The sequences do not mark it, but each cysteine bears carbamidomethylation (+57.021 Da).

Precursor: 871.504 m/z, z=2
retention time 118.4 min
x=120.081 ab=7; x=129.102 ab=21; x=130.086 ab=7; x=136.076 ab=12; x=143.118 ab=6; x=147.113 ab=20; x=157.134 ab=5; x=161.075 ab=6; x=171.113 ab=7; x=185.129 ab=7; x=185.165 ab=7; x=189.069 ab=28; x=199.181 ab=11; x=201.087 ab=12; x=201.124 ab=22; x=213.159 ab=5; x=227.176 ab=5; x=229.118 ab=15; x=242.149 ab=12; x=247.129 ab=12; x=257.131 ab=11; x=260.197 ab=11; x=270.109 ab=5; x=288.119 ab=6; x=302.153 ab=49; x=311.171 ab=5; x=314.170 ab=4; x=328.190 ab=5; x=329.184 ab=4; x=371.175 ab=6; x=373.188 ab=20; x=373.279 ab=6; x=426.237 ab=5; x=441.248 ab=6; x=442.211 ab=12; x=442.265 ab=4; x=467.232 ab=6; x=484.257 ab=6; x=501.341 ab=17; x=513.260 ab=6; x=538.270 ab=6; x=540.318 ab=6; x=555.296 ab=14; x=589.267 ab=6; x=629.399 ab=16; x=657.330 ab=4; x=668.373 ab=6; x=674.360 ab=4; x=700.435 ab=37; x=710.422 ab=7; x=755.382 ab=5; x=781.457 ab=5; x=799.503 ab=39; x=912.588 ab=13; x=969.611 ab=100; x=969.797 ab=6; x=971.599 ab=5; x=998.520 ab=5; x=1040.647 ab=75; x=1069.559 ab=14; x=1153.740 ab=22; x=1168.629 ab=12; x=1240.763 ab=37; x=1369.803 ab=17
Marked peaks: 147.113 [y1] | 260.197 [y2] | 373.279 [y3] | 501.341 [y4] | 629.399 [y5] | 700.435 [y6] | 799.503 [y7] | 912.588 [y8] | 969.611 [y9] | 1040.647 [y10] | 1153.740 [y11] | 1240.763 [y12] | 1369.803 [y13] | 189.069 [b2] | 302.153 [b3] | 373.188 [b4] | 589.267 [b6] | 129.102 [y1-H2O] | 130.086 [y1-NH3] | 755.382 [b8-H2O] | 161.075 [a2] | 143.118 [internal GI-CO] | 157.134 [internal LA-CO] | 171.113 [internal GI] | 185.129 [internal LA] | 185.165 [internal IV-CO] | 199.181 [internal LI-CO] | 201.087 [internal AE] | 201.124 [internal SL] | 213.159 [internal IV] | 227.176 [internal LI] | 242.149 [internal QL] | 270.109 [internal AES-H2O] | 288.119 [internal AES] | 314.170 [internal LAE] | 329.184 [internal SLAG] | 441.248 [internal AQQL]
Potential peptides:
1. GMLAESLAGIVAQQLIK 90%
Modified residues: none | Calculated monoisotopic mass: 1740.9808 Da | Explained intensity: 77% | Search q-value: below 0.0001 | Order not fixed by the main ion series: G1-M2

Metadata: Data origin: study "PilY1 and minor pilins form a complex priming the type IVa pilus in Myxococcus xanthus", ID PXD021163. The sample is from Myxococcus xanthus DK 1622. Experimental condition: strain: DK1622 derivative. Enzymatic digestion was performed using trypsin. Instrument for these spectra: Q Exactive.